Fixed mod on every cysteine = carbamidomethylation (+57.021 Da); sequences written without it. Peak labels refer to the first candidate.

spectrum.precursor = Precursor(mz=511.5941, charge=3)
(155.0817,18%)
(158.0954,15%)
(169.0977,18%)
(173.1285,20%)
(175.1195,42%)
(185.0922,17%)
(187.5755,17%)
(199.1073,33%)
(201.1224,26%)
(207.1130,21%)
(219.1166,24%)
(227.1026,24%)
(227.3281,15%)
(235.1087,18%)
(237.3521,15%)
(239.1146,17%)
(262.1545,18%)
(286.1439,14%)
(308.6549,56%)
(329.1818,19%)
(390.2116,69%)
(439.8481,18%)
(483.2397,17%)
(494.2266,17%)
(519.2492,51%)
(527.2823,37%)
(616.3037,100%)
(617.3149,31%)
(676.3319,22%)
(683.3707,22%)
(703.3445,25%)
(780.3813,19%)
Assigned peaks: 175.1195: y1 +R | 390.2116: y4 +GSA | 519.2492: y5 +E | 616.3037: y6 +P | 308.6549: y6^2 | 703.3445: y7 +S | 199.1073: b2 +TP | 286.1439: b3 +S | 527.2823: b5 +IQ | 683.3707: b7 +VG | 158.0954: y1-NH3 | 173.1285: int(SI-CO) | 185.0922: int(PS) | 201.1224: int(SI) | 207.1130: int(FS-CO) | 227.1026: int(PE) | 235.1087: int(FS) | 329.1818: int(SIQ)
Best match: TPSIQVGFSPEGSAR, 99%
Calculated monoisotopic mass: 1531.7631 Da
Matched intensity: 70%
Bonds covered: 9 of 14
Protein match: phospholipase D (Rmet_1890, Q1LM57)
Species: Cupriavidus metallidurans
Measured neutral mass: 1531.760 Da
Specificity: one end was not made by the enzyme
Order taken from the database: T1-P2, I4-Q5, V6-G7, G12-A14

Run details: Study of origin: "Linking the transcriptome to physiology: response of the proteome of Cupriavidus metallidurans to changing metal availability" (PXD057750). organism=Cupriavidus metallidurans CH34. Digestion: trypsin. The measurements used Orbitrap Exploris 480 as the mass spectrometer and HCD for fragmentation.